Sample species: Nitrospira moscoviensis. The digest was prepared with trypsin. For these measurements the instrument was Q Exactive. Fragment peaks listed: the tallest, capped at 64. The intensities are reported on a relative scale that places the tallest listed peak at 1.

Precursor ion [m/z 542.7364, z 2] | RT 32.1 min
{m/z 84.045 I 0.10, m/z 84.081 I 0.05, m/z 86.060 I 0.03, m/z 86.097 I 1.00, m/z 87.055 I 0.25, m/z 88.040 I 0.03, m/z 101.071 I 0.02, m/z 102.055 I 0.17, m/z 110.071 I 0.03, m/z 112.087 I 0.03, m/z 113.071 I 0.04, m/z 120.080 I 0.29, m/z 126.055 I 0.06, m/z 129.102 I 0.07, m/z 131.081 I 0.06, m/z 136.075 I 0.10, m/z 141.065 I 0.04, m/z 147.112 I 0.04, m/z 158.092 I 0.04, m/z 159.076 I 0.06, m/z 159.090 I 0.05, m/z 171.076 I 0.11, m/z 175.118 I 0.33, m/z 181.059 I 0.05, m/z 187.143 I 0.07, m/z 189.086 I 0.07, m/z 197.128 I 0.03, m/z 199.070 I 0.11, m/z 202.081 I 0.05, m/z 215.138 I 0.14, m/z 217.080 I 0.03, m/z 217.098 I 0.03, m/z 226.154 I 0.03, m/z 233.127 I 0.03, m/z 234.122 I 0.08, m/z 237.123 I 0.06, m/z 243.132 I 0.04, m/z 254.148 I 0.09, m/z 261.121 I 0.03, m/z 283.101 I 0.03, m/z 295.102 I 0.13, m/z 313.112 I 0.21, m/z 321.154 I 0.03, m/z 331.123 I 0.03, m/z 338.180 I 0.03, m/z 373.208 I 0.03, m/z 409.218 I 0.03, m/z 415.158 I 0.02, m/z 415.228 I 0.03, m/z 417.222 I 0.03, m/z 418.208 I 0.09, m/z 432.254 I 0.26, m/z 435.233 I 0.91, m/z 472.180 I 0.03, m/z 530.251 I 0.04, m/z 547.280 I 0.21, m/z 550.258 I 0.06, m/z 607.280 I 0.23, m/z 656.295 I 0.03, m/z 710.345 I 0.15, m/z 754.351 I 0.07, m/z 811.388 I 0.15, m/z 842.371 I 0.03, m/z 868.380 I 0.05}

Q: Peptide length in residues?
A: Residues: 9.

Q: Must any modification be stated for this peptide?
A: No modification to report.

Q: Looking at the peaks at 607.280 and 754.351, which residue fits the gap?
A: Measured gap 147.071 versus residue mass 147.068: a match to phenylalanine (F).

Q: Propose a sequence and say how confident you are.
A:
  ESNFGDPYR (confident)

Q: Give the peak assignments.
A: imm(E-H2O) = 84.045 | imm(N) = 87.055 | imm(D) = 88.040 | a1 = 102.055 | imm(R-NH3) = 112.087 | imm(F) = 120.080 | imm(Y) = 136.075 | y1-NH3 = 158.092 | y1 = 175.118 | a2 = 189.086 | b2-H2O = 199.070 | int(SN) = 202.081 | b2 = 217.080 | int(PY-CO) = 233.127 | int(PY) = 261.121 | b3-H2O = 313.112 | y2-NH3 = 321.154 | b3 = 331.123 | y2 = 338.180 | y3-H2O = 417.222 | y3-NH3 = 418.208 | y3 = 435.233 | y4 = 550.258 | y5 = 607.280 | y6 = 754.351 | y7 = 868.380